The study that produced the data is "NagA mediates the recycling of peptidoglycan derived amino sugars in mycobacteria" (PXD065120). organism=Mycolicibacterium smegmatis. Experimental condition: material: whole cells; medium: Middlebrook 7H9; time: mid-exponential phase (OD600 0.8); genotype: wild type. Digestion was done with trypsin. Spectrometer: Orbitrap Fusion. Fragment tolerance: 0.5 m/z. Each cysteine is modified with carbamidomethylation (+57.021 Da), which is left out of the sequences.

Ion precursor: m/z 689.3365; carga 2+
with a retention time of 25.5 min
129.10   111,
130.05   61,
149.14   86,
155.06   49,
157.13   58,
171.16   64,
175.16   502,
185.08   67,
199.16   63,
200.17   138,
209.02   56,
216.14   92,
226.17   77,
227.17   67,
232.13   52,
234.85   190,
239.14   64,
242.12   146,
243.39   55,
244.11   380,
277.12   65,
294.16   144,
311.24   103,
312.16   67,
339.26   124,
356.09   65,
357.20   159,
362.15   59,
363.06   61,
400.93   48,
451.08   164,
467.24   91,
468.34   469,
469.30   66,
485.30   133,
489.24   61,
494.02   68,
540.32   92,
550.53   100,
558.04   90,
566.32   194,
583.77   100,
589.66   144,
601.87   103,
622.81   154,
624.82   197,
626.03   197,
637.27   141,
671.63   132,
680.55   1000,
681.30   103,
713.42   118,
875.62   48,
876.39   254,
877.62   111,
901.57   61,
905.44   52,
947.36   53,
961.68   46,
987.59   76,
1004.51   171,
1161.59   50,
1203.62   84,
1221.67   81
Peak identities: y1 (175.16) | y3 (468.34) | y9(2+) (624.82) | b2 (244.11) | b3 (357.20) | b4 (485.30) | b9 (1203.62) | y1-H2O (157.13) | y4-NH3 (566.32) | y5-NH3 (713.42) | y6-NH3 (876.39) | y7-NH3 (1004.51) | b2-H2O (226.17) | b3-H2O (339.26) | b4-H2O (467.24) | a2 (216.14) | prec-H2O(2+) (680.55) | y3+i (469.30)
Match: ENIQYFDHRR (99%)
Modified residues: none
Theoretical neutral mass: 1376.6585 Da
Mass error: -0.1 ppm
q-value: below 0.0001
From protein: Acyl-CoA dehydrogenase (MSMEI_2025, I7G5M9)
Protein positions: 30-39
Organism: Mycolicibacterium smegmatis
Neutral mass: 1376.658 Da
Stretches of unproven order: Y5-D7, H8-R9